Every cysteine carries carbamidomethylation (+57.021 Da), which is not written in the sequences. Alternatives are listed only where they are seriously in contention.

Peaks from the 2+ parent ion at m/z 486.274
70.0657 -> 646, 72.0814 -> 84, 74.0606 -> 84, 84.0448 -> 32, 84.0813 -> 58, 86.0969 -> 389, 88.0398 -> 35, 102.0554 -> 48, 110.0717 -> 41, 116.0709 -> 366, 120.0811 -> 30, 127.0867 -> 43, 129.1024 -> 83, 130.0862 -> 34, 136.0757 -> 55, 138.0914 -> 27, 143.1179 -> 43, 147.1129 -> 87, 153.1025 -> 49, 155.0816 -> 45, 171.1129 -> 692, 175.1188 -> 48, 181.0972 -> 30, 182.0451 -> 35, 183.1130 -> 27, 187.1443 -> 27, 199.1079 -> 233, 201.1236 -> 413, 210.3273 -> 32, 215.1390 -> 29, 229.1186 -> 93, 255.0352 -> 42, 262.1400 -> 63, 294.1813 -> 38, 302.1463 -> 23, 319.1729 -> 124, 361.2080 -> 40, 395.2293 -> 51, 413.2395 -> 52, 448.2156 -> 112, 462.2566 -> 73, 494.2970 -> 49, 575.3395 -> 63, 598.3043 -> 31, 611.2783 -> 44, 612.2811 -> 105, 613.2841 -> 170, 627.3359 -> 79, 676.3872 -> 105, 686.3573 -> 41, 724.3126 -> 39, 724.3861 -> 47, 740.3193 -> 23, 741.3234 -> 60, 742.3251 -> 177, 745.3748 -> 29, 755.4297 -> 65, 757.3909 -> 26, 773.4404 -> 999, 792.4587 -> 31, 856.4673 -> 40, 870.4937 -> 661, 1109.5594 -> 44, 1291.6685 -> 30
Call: TPPTLTVDK (almost certain, 99%)
Mods: none; Chemical formula: C43H74N10O15; Explained intensity: 69%; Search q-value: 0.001; Protein: Putative Surface associated S-layer protein (NCAV_0187, A0A2K5AP30); Location: 434-442; Order taken from the database: none
Peak labels:
70.0657 -> 646 = P immonium, 72.0814 -> 84 = V immonium, 74.0606 -> 84 = a(1), 84.0448 -> 32 = unassigned, 84.0813 -> 58 = K-NH3 immonium, 86.0969 -> 389 = L/I immonium, 88.0398 -> 35 = D immonium, 102.0554 -> 48 = unassigned, 110.0717 -> 41 = unassigned, 116.0709 -> 366 = unassigned, 120.0811 -> 30 = unassigned, 127.0867 -> 43 = unassigned, 129.1024 -> 83 = y(1)-H2O, 130.0862 -> 34 = y(1)-NH3, 136.0757 -> 55 = unassigned, 138.0914 -> 27 = unassigned, 143.1179 -> 43 = unassigned, 147.1129 -> 87 = y(1), 153.1025 -> 49 = unassigned, 155.0816 -> 45 = unassigned, 171.1129 -> 692 = a(2), 175.1188 -> 48 = unassigned, 181.0972 -> 30 = b(2)-H2O, 182.0451 -> 35 = unassigned, 183.1130 -> 27 = int TV-H2O, 187.1443 -> 27 = int TL-CO, 199.1079 -> 233 = b(2), 201.1236 -> 413 = int TV, 210.3273 -> 32 = unassigned, 215.1390 -> 29 = int TL, 229.1186 -> 93 = unassigned, 255.0352 -> 42 = unassigned, 262.1400 -> 63 = y(2), 294.1813 -> 38 = unassigned, 302.1463 -> 23 = unassigned, 319.1729 -> 124 = unassigned, 361.2080 -> 40 = y(3), 395.2293 -> 51 = unassigned, 413.2395 -> 52 = int PTLT, 448.2156 -> 112 = unassigned, 462.2566 -> 73 = y(4), 494.2970 -> 49 = unassigned, 575.3395 -> 63 = y(5), 598.3043 -> 31 = unassigned, 611.2783 -> 44 = unassigned, 612.2811 -> 105 = unassigned, 613.2841 -> 170 = unassigned, 627.3359 -> 79 = int PTLTVD, 676.3872 -> 105 = y(6), 686.3573 -> 41 = unassigned, 724.3126 -> 39 = unassigned, 724.3861 -> 47 = unassigned, 740.3193 -> 23 = unassigned, 741.3234 -> 60 = unassigned, 742.3251 -> 177 = unassigned, 745.3748 -> 29 = unassigned, 755.4297 -> 65 = y(7)-H2O, 757.3909 -> 26 = unassigned, 773.4404 -> 999 = y(7), 792.4587 -> 31 = unassigned, 856.4673 -> 40 = unassigned, 870.4937 -> 661 = y(8), 1109.5594 -> 44 = unassigned, 1291.6685 -> 30 = unassigned

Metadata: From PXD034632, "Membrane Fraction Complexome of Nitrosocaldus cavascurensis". The specimen is from Candidatus Nitrosocaldus cavascurensis. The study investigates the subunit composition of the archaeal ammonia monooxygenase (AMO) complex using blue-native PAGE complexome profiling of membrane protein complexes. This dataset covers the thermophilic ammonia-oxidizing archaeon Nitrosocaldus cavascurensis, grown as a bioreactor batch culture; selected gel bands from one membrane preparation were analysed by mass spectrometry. Sample details: material: cell membrane fraction; medium: freshwater medium with 1 mM ammonium chloride and 1 mM pyruvate; setting: bioreactor batch culture at 68 °C, pH 7.0; extract: n-dodecyl-beta-D-maltoside solubilized membrane proteins, blue-native PAGE gel bands. Cleaved with trypsin. Data acquired on Q Exactive HF. Fragment m/z values are singly charged equivalents where a charge could be assigned, and as recorded otherwise.